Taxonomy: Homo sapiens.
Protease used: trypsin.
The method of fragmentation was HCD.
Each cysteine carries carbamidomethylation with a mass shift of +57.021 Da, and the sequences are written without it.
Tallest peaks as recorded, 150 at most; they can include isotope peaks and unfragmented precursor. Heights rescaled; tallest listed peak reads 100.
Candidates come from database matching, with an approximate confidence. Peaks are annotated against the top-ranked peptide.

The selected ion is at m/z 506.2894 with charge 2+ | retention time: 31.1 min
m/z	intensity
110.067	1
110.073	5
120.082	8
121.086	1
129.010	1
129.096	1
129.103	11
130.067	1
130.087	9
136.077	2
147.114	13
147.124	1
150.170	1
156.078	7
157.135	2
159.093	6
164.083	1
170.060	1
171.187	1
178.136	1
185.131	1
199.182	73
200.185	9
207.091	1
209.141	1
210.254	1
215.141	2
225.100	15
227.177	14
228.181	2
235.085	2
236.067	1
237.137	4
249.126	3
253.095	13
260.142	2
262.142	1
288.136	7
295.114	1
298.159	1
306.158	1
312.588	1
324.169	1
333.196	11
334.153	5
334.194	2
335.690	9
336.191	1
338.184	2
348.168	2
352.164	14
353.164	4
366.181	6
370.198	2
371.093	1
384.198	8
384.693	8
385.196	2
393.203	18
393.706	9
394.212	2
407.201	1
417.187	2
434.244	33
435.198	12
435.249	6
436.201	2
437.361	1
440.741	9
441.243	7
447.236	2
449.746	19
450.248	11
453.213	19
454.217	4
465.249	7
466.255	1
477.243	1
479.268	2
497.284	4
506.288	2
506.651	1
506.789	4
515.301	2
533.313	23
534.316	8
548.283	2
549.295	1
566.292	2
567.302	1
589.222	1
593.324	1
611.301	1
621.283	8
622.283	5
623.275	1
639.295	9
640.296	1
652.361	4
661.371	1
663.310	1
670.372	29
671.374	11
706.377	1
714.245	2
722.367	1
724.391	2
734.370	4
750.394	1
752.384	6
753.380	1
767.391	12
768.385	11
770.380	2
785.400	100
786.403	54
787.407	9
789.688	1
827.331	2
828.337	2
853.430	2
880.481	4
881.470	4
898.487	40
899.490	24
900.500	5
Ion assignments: 110.073 -> Imm-H, 129.103 -> y1-H2O, 130.087 -> y1-NH3, 147.114 -> y1, 159.093 -> Imm-W, 199.182 -> a2, 200.185 -> a2 isotope, 209.141 -> internal HV-CO, 225.100 -> internal N(deam)H-CO, 227.177 -> b2, 228.181 -> b2 isotope, 237.137 -> internal HV, 253.095 -> internal N(deam)H, 260.142 -> internal TW-CO, 288.136 -> internal TW, 333.196 -> y2, 335.690 -> y5++, 336.191 -> y5++ isotope, 338.184 -> internal HVT, 352.164 -> internal N(deam)HV, 353.164 -> internal N(deam)HV isotope, 366.181 -> internal LN(deam)H, 384.198 -> y6-H2O++, 384.693 -> y6-NH3++, 385.196 -> y6-NH3++ isotope, 393.203 -> y6++, 393.706 -> y6++ isotope, 434.244 -> y3, 435.249 -> y3 isotope, 440.741 -> y7-H2O++, 441.243 -> y7-H2O++ isotope, 449.746 -> y7++, 450.248 -> y7++ isotope, 453.213 -> internal N(deam)HVT, 454.217 -> internal N(deam)HVT isotope, 465.249 -> internal LN(deam)HV, 466.255 -> internal LN(deam)HV isotope, 479.268 -> b4, 497.284 -> parent-H2O++, 506.288 -> parent++, 515.301 -> y4-H2O, 533.313 -> y4, 534.316 -> y4 isotope, 652.361 -> y5-H2O, 661.371 -> b6-H2O, 670.372 -> y5, 671.374 -> y5 isotope, 767.391 -> y6-H2O, 785.400 -> y6, 786.403 -> y6 isotope, 787.407 -> y6 2nd isotope, 880.481 -> y7-H2O, 898.487 -> y7, 899.490 -> y7 isotope, 900.500 -> y7 2nd isotope
Call: ILN(deam)HVTWK (0.99)
PTMs: deamidation on N3
Molecular formula: C48H74N12O12
Theoretical neutral mass: 1010.5549 Da
Precursor mass error: +9.2 ppm
Cleavages seen: 7 of 7
Order not fixed by the main ion series: none